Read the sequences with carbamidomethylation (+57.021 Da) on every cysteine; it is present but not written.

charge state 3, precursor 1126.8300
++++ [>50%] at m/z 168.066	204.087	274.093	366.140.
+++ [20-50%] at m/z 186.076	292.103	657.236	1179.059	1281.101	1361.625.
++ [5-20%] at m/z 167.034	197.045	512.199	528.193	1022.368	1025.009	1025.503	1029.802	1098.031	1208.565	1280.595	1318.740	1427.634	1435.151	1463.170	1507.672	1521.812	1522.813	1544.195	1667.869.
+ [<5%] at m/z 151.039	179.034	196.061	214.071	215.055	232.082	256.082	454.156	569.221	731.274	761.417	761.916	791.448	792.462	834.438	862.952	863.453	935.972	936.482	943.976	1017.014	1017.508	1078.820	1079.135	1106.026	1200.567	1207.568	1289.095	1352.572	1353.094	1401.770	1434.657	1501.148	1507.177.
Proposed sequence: no confident match
Measured neutral mass: 3377.468 Da

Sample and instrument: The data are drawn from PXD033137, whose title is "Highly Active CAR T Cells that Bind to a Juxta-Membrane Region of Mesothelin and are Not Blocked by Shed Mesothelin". The analysed material came from Homo sapiens. Conditions of this sample: extract: anti-MSLN affinity-purified shed MSLN, trypsin digest; fraction: pooled fractions. Peptides were produced with trypsin as the protease. MS instrument: Orbitrap Fusion.